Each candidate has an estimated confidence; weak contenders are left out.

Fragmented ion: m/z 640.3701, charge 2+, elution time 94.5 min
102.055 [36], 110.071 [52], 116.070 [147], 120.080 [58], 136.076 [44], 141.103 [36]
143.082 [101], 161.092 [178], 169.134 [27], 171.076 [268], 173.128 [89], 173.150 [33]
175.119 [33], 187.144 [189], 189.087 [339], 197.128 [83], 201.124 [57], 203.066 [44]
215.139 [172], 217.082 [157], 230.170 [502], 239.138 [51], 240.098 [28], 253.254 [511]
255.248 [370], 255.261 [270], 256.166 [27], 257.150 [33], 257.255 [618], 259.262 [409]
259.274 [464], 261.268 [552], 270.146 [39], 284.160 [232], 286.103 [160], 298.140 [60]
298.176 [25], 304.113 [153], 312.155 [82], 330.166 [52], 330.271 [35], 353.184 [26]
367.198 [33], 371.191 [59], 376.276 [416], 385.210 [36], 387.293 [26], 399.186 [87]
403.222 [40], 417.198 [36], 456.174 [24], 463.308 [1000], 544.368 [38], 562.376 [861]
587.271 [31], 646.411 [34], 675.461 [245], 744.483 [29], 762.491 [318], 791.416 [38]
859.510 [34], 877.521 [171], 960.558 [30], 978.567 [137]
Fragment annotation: y1 = 376.276 | y2 = 463.308 | y3 = 562.376 | y4 = 675.461 | y5 = 762.491 | y6 = 877.521 | y7 = 978.567 | b2 = 189.087 | b4 = 403.222 | y3-18 = 544.368 | y5-18 = 744.483 | y6-18 = 859.510 | y7-18 = 960.558 | b2-18 = 171.076 | b3-18 = 284.160 | b4-18 = 385.210 | b6-18 = 587.271 | a2 = 161.092 | internal-SL-28 = 173.128 | internal-TL-28 = 187.144 | internal-TL-18 = 197.128 | internal-SL = 201.124 | internal-DS = 203.066 | internal-TL = 215.139 | internal-TD = 217.082 | internal-TDS-18 = 286.103 | internal-TDS = 304.113 | internal-LTD-18 = 312.155 | internal-LTD = 330.166 | internal-LTDS = 417.198 | whole tag = 230.170
Candidate: STLTDSLVSK(+229.16)
Confidence: 99%
Runners-up: none in contention
Modifications: a TMT 6/10/11-plex tag on K10; Calculated monoisotopic mass: 1278.7234 Da; Error: +1.8 ppm; Explained intensity: 58%; Backbone bonds with an ion: 8 of 9; From protein: Elongation factor 2 (MGAL_10B026869, A0A8B6EYD8); Stretches of unproven order: S1-T2

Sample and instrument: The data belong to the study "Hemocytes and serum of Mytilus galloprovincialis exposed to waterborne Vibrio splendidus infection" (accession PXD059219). Sample: Mytilus galloprovincialis. Sample conditions: run type: fraction series; material: hemocytes; tmt mix: 5 control and 5 Vibrio splendidus infected pools; fraction: high pH fraction 4. Proteins were proteolysed with trypsin. The instrument in this experiment was LTQ Orbitrap Elite.